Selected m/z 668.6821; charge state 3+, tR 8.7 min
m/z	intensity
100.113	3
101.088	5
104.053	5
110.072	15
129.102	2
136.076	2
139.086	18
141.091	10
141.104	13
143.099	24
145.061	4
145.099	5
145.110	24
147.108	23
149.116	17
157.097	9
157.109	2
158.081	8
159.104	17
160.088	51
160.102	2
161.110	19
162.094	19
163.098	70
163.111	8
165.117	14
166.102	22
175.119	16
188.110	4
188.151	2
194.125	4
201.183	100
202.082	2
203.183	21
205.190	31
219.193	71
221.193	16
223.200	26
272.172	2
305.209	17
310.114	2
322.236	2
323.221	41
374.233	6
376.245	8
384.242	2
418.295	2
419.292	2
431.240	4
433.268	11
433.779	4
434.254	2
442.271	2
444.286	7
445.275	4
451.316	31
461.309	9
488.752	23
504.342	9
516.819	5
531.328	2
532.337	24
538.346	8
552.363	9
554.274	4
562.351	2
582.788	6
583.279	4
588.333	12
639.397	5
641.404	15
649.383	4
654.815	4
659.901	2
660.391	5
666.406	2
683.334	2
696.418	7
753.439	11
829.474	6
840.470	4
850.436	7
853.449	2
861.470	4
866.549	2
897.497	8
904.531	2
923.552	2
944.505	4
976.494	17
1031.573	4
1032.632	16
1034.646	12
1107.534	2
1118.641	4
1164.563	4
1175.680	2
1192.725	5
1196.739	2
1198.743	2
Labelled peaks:
ion	m/z
y1	451.32
y2	552.36
y3	639.40
y4	696.42
y5	753.44
y6	840.47
y7	897.50
b1	461.31
b5	861.47
b5++	431.24
b6	976.49
b6++	488.75
b7	1107.53
b7++	554.27
b8	1164.56
b8++	582.79
b10++	654.82
immonium M	104.05
whole tag	305.21
Best candidate: (itraq8)-RPSSEDMGSGGSTK(itraq8)
Certainty: 90%
Other possibilities: none close
Modified residues: an iTRAQ 8-plex tag on the N-terminus and an iTRAQ 8-plex tag on K14; Calculated mass: 2003.0203 Da; Error: +2.1 ppm; Matched intensity: 15%; Neutral mass: 2003.024 Da

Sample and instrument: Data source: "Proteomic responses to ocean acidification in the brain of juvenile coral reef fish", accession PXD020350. organism=Acanthochromis polyacanthus. Conditions of this sample: material: whole brain; time: juvenile, 5 weeks old; extract: protein, tryptic peptides, SCX fractionated; mixed channels: control and elevated CO2 (short-term, long-term, inter-generational) for sensitive and tolerant parental phenotypes. The enzyme used for digestion was trypsin. The instrument was Q Exactive HF.